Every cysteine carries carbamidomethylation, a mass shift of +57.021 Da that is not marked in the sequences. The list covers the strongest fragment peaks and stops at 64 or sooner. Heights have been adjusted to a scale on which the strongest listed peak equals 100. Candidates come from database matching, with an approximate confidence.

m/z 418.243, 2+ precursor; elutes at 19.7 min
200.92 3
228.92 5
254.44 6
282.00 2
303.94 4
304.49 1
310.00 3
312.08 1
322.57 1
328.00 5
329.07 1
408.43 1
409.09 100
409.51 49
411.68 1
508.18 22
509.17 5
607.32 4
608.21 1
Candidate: EVVPVHR (prob. 95%)
PTMs: none
Chemical formula: C37H62N12O10
Calculated mass: 834.4712 Da
Matched intensity: 68%
Marked peaks: 200.92 -> a2, 228.92 -> b2, 310.00 -> b3-H2O, 312.08 -> y2, 328.00 -> b3, 409.09 -> parent-H2O 2+, 508.18 -> y4, 509.17 -> y4 M+1, 607.32 -> y5, 608.21 -> y5 M+1

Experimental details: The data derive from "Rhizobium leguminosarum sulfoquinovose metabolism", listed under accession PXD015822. Sample organism: Rhizobium cf. leguminosarum. Sample conditions: material: whole cell lysate; treatment: sulfoquinovose. The protein sample was treated with trypsin for digestion. The fragmentation method was CID, and the measurements were made on LTQ Orbitrap Elite. MS2 resolution: low (0.5 m/z tolerance).